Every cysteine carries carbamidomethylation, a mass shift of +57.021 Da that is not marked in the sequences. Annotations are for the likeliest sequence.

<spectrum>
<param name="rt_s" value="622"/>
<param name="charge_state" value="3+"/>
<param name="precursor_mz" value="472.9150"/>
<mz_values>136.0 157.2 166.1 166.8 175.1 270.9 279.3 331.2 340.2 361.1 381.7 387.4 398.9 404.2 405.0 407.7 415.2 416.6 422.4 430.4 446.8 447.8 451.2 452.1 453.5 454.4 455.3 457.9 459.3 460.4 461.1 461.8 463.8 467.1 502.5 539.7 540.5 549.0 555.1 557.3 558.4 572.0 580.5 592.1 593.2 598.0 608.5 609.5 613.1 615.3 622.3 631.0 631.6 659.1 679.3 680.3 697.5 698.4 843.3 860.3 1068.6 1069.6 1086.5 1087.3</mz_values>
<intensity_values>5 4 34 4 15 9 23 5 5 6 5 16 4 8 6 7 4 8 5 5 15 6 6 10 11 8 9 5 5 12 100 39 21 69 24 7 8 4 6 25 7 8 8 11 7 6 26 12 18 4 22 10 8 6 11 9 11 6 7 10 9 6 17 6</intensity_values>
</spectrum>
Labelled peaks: y1 175.1, y2 331.2, y2++ 166.1, y3 460.4, y4 557.3, y4++ 279.3, y6++ 404.2, y8++ 502.5, y9++ 580.5, y9+++ 387.4, b6 697.5, b7 860.3, b9 1086.5, b10++ 622.3, b6-H2O 679.3, b9-H2O 1068.6, b10-H2O++ 613.1, precursor-H2O+++ 467.1, Imm-Y 136.0, y4 13C 558.4, b6 13C 698.4, b9-H2O 13C 1069.6, b9 13C 1087.3
ID: QERPVSYPERR (0.99)
Mods: none; Chemical formula: C60H97N21O19; Precursor error: -2.7 ppm; Backbone bonds with an ion: 8 of 10; Protein match: Uncharacterized protein (Amuc_1704, B2UMG6); Location: 37-47; Species: Akkermansia muciniphila; Neutral mass: 1415.723 Da; Residues whose order the peaks leave open: Q1-E2, P4-V5

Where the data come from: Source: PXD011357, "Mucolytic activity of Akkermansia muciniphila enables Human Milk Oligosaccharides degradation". Taxonomy: Akkermansia muciniphila ATCC BAA-835. The sample: strain: Muc T (ATCC BAA-835); material: cells; genotype: wild type; medium: basal medium with 0.5% purified mucin; time: 15 h. The digest was prepared with trypsin. Instrument = LTQ Orbitrap; fragmentation = CID. Low-resolution MS/MS; allow 0.5 m/z on fragment masses.